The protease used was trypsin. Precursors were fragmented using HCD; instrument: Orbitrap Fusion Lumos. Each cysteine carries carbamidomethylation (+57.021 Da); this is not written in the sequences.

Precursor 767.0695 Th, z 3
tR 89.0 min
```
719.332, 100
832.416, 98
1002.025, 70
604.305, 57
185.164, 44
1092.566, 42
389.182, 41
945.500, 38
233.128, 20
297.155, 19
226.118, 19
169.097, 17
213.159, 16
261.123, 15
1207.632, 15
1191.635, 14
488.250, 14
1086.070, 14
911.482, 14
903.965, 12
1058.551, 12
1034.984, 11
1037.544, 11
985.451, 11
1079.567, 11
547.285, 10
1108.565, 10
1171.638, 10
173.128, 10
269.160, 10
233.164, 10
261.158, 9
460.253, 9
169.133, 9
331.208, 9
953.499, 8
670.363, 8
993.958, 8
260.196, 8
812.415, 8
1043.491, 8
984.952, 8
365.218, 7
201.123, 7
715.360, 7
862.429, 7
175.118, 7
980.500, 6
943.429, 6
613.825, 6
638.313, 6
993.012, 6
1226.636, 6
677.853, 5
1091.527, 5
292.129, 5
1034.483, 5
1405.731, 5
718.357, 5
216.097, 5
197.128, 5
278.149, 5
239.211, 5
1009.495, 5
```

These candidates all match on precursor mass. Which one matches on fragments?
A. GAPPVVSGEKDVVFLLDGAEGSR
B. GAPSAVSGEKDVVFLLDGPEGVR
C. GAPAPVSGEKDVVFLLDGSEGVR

C, which is GAPAPVSGEKDVVFLLDGSEGVR.

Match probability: 99%
Annotation:
* 169.10 = int AP
* 169.13 = int PV-CO
* 175.12 = y1
* 197.13 = int PV
* 226.12 = b3
* 233.16 = int FL-CO
* 261.16 = int FL
* 269.16 = a4
* 297.16 = b4
* 331.21 = y3
* 365.22 = int PAPV
* 460.25 = y4
* 547.29 = y5
* 604.31 = y6
* 677.85 = b14²⁺
* 719.33 = y7
* 832.42 = y8
* 903.97 = y17²⁺
* 945.50 = y9
* 953.50 = y18²⁺
* 993.01 = y19-H2O²⁺
* 1002.03 = y19²⁺
* 1009.50 = b11
* 1037.54 = y20²⁺
* 1086.07 = y21²⁺
* 1091.53 = b12-NH3
* 1092.57 = y10
* 1108.57 = b12
* 1191.64 = y11
* 1207.63 = b13
* 1405.73 = y13